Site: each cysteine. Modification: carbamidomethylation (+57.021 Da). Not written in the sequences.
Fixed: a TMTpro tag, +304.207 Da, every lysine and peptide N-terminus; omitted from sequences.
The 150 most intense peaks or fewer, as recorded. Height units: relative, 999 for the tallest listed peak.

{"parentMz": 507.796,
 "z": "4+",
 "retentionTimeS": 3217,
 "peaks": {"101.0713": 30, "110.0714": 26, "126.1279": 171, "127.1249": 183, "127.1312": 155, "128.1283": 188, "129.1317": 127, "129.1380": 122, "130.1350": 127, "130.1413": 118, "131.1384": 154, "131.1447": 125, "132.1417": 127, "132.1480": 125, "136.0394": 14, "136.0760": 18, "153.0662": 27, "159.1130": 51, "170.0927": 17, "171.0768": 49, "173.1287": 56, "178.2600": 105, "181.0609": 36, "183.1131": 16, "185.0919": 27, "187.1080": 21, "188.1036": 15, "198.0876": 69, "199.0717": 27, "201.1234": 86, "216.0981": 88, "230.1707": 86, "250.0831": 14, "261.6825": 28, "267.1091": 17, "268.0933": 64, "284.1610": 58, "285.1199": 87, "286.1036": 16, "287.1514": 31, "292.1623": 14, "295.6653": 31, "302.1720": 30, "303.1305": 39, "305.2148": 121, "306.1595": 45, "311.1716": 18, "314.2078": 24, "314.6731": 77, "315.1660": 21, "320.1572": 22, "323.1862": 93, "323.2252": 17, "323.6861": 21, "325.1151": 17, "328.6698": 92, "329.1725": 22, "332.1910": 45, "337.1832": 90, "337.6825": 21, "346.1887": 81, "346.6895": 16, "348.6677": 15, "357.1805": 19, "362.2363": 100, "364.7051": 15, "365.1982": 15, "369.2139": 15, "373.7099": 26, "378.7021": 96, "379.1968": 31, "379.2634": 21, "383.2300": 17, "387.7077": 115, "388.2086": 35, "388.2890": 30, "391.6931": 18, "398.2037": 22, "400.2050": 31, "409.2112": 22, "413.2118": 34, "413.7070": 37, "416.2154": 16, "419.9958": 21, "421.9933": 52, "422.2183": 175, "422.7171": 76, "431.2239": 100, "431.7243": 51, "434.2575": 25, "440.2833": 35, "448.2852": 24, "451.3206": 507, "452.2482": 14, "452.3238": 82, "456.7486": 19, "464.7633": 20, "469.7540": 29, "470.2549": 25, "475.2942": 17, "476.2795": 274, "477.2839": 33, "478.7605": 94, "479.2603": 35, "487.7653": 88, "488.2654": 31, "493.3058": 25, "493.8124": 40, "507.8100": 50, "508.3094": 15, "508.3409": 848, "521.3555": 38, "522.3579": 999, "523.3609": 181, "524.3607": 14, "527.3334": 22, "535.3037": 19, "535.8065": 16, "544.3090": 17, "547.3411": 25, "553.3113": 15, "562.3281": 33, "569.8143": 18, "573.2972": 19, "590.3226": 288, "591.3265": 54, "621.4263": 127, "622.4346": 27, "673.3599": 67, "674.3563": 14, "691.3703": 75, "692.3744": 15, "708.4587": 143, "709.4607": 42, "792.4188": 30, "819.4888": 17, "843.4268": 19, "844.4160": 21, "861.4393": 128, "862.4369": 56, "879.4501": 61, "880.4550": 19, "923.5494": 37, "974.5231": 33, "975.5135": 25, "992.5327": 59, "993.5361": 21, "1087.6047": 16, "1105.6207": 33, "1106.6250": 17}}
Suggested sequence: GNNTTSLLSQSVAK - firm
Modifications: only the fixed ones
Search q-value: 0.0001
Organism: Mus musculus
Measured neutral mass: 2027.155 Da
Order taken from the database: S9-Q10
Annotation: 101.0713: Imm-Q, 126.1279: reporter, 127.1249: reporter, 127.1312: reporter, 128.1283: reporter, 129.1317: reporter, 129.1380: reporter, 130.1350: reporter, 130.1413: reporter, 131.1384: reporter, 131.1447: reporter, 132.1417: reporter, 132.1480: reporter, 159.1130: internal SV-CO, 173.1287: internal SL-CO, 183.1131: internal SL-H2O, 187.1080: internal SV, 188.1036: internal NT-CO, 198.0876: internal NT-H2O, 201.1234: internal SL, 216.0981: internal NT, 261.6825: y2++, 284.1610: internal TSL-H2O, 285.1199: internal SQS-H2O, 302.1720: internal TSL, 303.1305: internal SQS, 305.2148: tag ion, 314.2078: internal SLL, 315.1660: internal QSV, 362.2363: b1, 416.2154: internal LSQS, 448.2852: a2, 451.3206: y1, 452.3238: y1 isotope, 476.2795: b2, 477.2839: b2 isotope, 522.3579: y2, 523.3609: y2 isotope, 524.3607: y2 2nd isotope, 562.3281: a3, 573.2972: b3-NH3, 590.3226: b3, 591.3265: b3 isotope, 621.4263: y3, 622.4346: y3 isotope, 673.3599: b4-H2O, 691.3703: b4, 692.3744: b4 isotope, 708.4587: y4, 709.4607: y4 isotope, 792.4188: b5, 819.4888: y5-NH3, 861.4393: b6-H2O, 862.4369: b6-H2O isotope, 879.4501: b6, 880.4550: b6 isotope, 923.5494: y6, 974.5231: b7-H2O, 975.5135: b7-NH3, 992.5327: b7, 993.5361: b7 isotope, 1087.6047: b8-H2O, 1105.6207: b8, 1106.6250: b8 isotope

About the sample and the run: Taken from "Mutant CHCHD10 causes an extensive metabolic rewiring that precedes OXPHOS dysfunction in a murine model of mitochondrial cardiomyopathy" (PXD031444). The sample under study is from Mus musculus. Peptides were generated by digestion with trypsin. Note that the data were acquired on Orbitrap Fusion Lumos with HCD fragmentation.